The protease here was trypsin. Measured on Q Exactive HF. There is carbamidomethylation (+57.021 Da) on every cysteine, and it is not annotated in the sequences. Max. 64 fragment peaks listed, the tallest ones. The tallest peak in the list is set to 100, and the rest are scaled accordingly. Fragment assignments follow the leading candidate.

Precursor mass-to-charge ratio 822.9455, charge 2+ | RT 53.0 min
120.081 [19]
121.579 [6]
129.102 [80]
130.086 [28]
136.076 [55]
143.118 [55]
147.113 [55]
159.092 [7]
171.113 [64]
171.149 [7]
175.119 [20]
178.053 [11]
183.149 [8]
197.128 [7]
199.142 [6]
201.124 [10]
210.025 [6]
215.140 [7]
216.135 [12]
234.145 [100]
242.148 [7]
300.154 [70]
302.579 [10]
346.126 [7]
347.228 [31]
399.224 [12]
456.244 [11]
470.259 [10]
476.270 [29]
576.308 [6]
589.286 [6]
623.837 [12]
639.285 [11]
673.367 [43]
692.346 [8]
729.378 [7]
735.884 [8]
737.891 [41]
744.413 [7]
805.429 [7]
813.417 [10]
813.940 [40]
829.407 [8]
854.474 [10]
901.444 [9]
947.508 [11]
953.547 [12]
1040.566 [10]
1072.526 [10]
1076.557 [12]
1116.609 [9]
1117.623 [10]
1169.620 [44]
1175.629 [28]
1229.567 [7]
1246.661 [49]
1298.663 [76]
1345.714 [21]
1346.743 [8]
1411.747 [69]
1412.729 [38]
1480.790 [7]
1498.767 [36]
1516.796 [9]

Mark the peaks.
147.11 -> y1 | 234.15 -> y2 | 347.23 -> y3 | 476.27 -> y4 | 692.35 -> y6 | 947.51 -> y8 | 1076.56 -> y9 | 1175.63 -> y10 | 1246.66 -> y11 | 623.84 -> y11²⁺ | 1345.71 -> y12 | 673.37 -> y12²⁺ | 737.89 -> y13²⁺ | 171.11 -> b2 | 300.15 -> b3 | 399.22 -> b4 | 470.26 -> b5 | 854.47 -> b8 | 953.55 -> b9 | 1040.57 -> b10 | 1169.62 -> b11 | 1298.66 -> b12 | 1411.75 -> b13 | 1498.77 -> b14 | 129.10 -> y1-H2O | 130.09 -> y1-NH3 | 216.14 -> y2-H2O | 729.38 -> y13-NH3²⁺ | 576.31 -> b11-H2O²⁺ | 143.12 -> a2 | 813.94 -> prec-H2O²⁺ | 201.12 -> internal LS | 346.13 -> internal SEE

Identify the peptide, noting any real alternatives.
GIEVAVERVSEELSK - 0.99

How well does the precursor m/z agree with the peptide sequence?
Against the calculated m/z of 822.9438, the error is +2.1 ppm.

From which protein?
Chaperonin GroEL 4 (groEL4, Q0RB64), residues 118 to 132; number of other genes with the same peptide: 2.